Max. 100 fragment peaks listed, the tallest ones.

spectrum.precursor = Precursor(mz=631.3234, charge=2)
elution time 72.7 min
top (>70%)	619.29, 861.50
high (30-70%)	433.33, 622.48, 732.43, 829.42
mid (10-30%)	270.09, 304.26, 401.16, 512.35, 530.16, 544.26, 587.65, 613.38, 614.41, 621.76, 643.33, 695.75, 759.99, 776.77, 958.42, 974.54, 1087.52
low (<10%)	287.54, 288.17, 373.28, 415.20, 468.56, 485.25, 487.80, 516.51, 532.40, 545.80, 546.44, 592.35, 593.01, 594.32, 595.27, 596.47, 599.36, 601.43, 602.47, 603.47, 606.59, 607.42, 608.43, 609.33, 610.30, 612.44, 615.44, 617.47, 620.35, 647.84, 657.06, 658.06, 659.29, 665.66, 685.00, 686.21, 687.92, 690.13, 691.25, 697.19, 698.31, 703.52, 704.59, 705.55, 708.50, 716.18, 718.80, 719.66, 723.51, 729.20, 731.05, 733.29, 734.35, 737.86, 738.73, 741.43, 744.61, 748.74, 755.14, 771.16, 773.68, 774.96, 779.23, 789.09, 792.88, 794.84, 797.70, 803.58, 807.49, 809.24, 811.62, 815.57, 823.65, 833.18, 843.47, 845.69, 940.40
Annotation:
304.26,y(2) +ER
433.33,y(3) +E
619.29,y(4) +W
732.43,y(5) +L
861.50,y(6) +E
974.54,y(7) +I
544.26,y(8)(2+) +L
288.17,b(3) +SSL
401.16,b(4) +I
530.16,b(5) +E
643.33,b(6) +L
829.42,b(7) +W
958.42,b(8) +E
843.47,y(6)-H2O
270.09,b(3)-H2O
512.35,b(5)-H2O
940.40,b(8)-H2O
373.28,a(4)
1087.52,y(8) or b(9)
622.48,parent-H2O(2+)
620.35,y(4) 13C
733.29,y(5) 13C
ID: SSLIELWEER
Confidence in the match: 0.99
Modifications: none
Monoisotopic mass: 1260.6350 Da
Mass error: -2.2 ppm
Bonds covered: 7 of 9
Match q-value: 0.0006
Protein match: Spectrin alpha chain (CGI_10025721, K1R401)
Location: 463-472
Organism: Magallana gigas
Residues whose order the peaks leave open: E9-R10

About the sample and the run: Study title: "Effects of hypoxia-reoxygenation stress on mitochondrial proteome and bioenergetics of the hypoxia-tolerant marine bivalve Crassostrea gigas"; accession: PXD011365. Sample origin: Magallana gigas. Recorded for this sample: material: gill mitochondria. The protease used was trypsin. The data were collected using CID fragmentation. Fragment m/z values are accurate only to about 0.5.